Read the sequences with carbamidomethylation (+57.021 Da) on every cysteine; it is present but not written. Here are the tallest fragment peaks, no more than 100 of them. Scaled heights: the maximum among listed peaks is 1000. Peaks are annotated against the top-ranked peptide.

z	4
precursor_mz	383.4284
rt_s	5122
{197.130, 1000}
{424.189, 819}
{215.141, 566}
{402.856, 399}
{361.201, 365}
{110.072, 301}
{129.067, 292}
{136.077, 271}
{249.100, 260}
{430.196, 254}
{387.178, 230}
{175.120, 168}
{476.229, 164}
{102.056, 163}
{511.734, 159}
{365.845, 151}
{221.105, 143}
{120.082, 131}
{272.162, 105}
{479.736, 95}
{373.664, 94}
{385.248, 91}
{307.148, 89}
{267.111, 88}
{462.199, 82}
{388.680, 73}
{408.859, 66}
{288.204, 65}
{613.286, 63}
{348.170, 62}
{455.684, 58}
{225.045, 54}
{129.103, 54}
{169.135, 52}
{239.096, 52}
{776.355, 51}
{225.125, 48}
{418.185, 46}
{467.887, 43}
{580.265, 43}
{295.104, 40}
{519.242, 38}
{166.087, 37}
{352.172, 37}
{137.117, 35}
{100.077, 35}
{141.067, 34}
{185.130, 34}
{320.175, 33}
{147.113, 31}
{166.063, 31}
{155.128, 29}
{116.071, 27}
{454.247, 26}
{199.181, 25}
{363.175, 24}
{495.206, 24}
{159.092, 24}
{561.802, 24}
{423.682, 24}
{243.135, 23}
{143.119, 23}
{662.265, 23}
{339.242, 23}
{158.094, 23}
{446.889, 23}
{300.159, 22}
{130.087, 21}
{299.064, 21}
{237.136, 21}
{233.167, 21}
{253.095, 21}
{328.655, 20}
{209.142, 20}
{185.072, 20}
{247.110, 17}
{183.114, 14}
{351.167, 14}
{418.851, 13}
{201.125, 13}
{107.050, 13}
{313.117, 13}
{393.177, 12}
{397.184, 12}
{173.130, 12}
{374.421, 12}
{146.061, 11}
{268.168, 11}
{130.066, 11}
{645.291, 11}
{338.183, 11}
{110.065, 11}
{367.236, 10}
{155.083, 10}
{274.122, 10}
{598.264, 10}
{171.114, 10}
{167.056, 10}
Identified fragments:
- a1+, 102.056
- imm. H, 110.072
- imm. Y, 136.077
- y1-NH3+, 158.094
- imm. W, 159.092
- y1+, 175.120
- a2+, 215.141
- b2-H2O+, 225.125
- b2+, 243.135
- y4++, 307.148
- y10++++, 351.167
- y2+, 361.201
- y8+++, 387.178
- y5++, 388.680
- y9+++, 430.196
- y6++, 462.199
- y10+++, 467.887
- y3+, 476.229
- y7-CH4SO++, 479.736
- y7++, 511.734
- y8++, 580.265
- y4+, 613.286
- y5+, 776.355
Putative peptide: EIEHVM[+15.9949]YHDWR
Assignment confidence: 99%
Alternative assignments: none close
Molecular formula: C68H95N19O20S | Monoisotopic mass: 1529.6721 Da | Bonds covered: 10 of 10 | Protein: Small ribosomal subunit protein mS34 (MRPS34, P82930) | Protein's organism: Homo sapiens | Measured neutral mass: 1529.684 Da

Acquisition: Species sampled: Homo sapiens. Conditions of this sample: material: prostate tissue (FFPE radical prostatectomy); extract: whole cell protein extract, SAX fractionated; method: Super-SILAC spike-in reference, Q Exactive. The digest was prepared with trypsin. Fragmentation: HCD.